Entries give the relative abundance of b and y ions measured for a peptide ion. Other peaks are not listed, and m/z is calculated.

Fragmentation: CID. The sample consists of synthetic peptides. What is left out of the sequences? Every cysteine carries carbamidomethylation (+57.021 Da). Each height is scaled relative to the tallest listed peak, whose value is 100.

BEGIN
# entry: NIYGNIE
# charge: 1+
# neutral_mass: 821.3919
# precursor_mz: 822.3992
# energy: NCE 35
M/Z;Abund;ion
675.346;100;b6
595.272;44;y5
562.262;16;b5
448.219;13;b4
432.209;5;y4
391.198;4;b3
375.187;1;y3
708.356;1;y6
END

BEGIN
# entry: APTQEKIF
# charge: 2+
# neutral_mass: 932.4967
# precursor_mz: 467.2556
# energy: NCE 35
M/Z;Abund;ion
431.737;100;y7++
768.425;78;b7
383.211;46;y6++
166.086;39;y1
655.341;32;b6
765.414;31;y6
536.308;24;y4
384.716;22;b7++
664.366;14;y5
279.170;13;y2
527.246;10;b5
169.097;9;b2
407.265;7;y3
270.145;5;b3
398.203;5;b4
332.687;3;y5++
328.174;2;b6++
862.467;2;y7
END

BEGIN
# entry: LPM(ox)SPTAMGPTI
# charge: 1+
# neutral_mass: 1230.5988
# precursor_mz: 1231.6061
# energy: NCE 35
M/Z;Abund;ion
845.390;100;b8
787.402;85;y8
874.434;55;y9
1100.511;48;b11
902.411;47;b9
1118.522;41;y11
714.349;33;b7
1021.469;24;y10
643.312;13;b6
589.301;11;y6
518.264;10;y5
387.224;4;y4
999.464;4;b10
445.212;3;b4
542.264;2;b5
END

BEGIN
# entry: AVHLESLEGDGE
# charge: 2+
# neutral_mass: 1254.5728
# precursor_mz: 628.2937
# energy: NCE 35
M/Z;Abund;ion
879.457;100;b8
619.257;66;y6
1051.505;49;b10
750.414;39;b7
506.173;31;y5
550.298;29;b5
377.130;22;y4
554.767;22;b11++
1108.527;21;b11
526.256;20;b10++
936.479;19;b9
706.289;15;y7
205.082;12;y2
592.775;7;y11++
637.330;7;b6
421.256;6;b4
468.743;6;b9++
320.109;5;y3
440.232;4;b8++
543.241;4;y10++
835.332;4;y8
308.172;3;b3
948.416;3;y9
END

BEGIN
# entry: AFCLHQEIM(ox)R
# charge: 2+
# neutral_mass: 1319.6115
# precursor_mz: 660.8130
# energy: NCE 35
M/Z;Abund;ion
629.286;100;b5
829.398;26;y6
551.760;24;y8++
692.340;18;y5
942.483;11;y7
379.143;10;b3
625.294;10;y9++
564.281;9;y4
886.388;7;b7
757.345;6;b6
415.203;5;y6++
435.238;5;y3
999.472;5;b8
1102.513;5;y8
500.239;4;b8++
1146.507;4;b9
471.745;3;y7++
573.757;3;b9++
322.154;2;y2
492.228;2;b4
219.113;1;b2
END

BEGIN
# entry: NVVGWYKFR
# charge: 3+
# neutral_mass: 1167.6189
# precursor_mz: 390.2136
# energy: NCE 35
M/Z;Abund;ion
478.261;100;y7++
214.119;9;b2
428.727;7;y6++
370.208;2;b4
527.795;2;y8++
313.187;1;b3
END

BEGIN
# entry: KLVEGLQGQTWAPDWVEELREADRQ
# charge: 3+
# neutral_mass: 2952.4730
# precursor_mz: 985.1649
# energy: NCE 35
M/Z;Abund;ion
1093.517;100;y18++
1242.599;84;y21++
715.855;58;y11++
1307.120;52;y22++
821.895;45;y13++
1356.654;40;y23++
857.413;37;y14++
950.453;33;y15++
1000.977;32;y16++
1326.159;31;b23++
1157.546;30;y19++
1214.088;17;y20++
1311.706;11;b12
1413.196;11;y24++
1430.702;11;y11
303.178;10;y2
768.461;10;b7
953.541;9;b9
1065.006;9;y17++
640.403;8;b6
1523.785;8;b14
1054.589;7;b10
508.760;6;y8++
1240.668;6;b11
470.297;5;b4
622.815;5;y10++
825.483;5;b8
444.238;4;y7++
489.242;3;y4
527.319;3;b5
773.368;3;y12++
887.469;3;y7
904.970;3;b16++
341.255;2;b3
573.281;2;y9++
618.284;2;y5
1016.512;2;y8
1168.605;1;b20++
1268.645;1;b22++
END

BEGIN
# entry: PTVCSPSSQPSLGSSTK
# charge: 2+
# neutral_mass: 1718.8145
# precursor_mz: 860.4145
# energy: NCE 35
M/Z;Abund;ion
1175.590;100;y12
776.415;95;y8
1262.622;47;y13
1422.653;30;y14
944.414;26;b9
479.246;14;y5
991.505;11;y10
761.364;10;y15++
545.239;9;b5
1241.583;9;b12
1078.537;7;y11
458.207;6;b4
592.330;6;y6
904.473;6;y9
1521.721;6;y15
711.830;5;y14++
422.225;4;y4
631.815;4;y13++
679.362;4;y7
588.299;3;y12++
729.324;3;b7
816.356;3;b8
1128.499;3;b11
298.176;2;b3
335.193;2;y3
811.888;2;y16++
1298.604;2;b13
1385.637;2;b14
1573.716;2;b16
642.292;1;b6
END

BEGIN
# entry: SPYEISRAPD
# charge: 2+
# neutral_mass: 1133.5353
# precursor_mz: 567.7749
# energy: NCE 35
M/Z;Abund;ion
904.452;100;b8
545.268;96;y5
658.352;81;y6
475.733;47;y8++
231.098;46;y2
477.198;43;b4
787.394;41;y7
950.458;32;y8
833.415;30;b7
524.259;25;y9++
590.282;24;b5
458.236;23;y4
501.256;18;b9++
348.155;14;b3
302.135;13;y3
452.730;11;b8++
677.314;10;b6
329.680;6;y6++
417.211;5;b7++
185.092;4;b2
END

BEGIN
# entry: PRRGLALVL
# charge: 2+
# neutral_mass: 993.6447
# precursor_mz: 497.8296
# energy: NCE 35
M/Z;Abund;ion
432.282;100;b8++
382.748;81;b7++
410.262;35;b3
326.206;24;b6++
741.498;13;y7
449.303;12;y8++
231.170;11;y2
764.489;8;b7
254.161;6;b2
290.688;5;b5++
467.284;5;b4
863.557;4;b8
651.405;3;b6
234.146;2;b4++
415.292;2;y4
580.368;2;b5
344.254;1;y3
END